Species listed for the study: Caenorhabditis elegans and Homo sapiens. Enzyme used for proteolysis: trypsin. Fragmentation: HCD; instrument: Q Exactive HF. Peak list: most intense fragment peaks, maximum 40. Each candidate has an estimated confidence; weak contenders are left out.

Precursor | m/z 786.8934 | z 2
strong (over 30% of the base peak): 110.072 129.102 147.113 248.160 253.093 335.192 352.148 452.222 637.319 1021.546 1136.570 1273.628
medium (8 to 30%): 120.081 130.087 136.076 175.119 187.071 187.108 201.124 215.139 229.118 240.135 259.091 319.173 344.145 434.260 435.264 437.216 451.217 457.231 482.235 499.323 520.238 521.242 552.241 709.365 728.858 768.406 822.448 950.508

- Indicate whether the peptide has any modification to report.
  No, none.

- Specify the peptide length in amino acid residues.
  Peptide length = 14 residues.

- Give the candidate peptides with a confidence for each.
  1. DAIHDAQLNIYGSR (prob. 0.99)

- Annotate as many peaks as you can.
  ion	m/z
imm H	110.072
y10	1136.570
y11++	637.319
y9	1021.546
int(HD)	253.093
y11	1273.628
y1	175.119
y8	950.508
imm Y	136.076
y7	822.448
b5	552.241
b4	437.216
y6	709.365
b2	187.071
y4	482.235
y3	319.173

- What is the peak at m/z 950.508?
  The signal at m/z 950.508 is annotated y8: the last 8 residues (QLNIYGSR), charge 1+.

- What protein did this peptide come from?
  Protein SEC13 homolog (npp-20, Q9N4A7, Caenorhabditis elegans), residues 14 to 27.

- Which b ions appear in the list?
  b2, b4 and b5.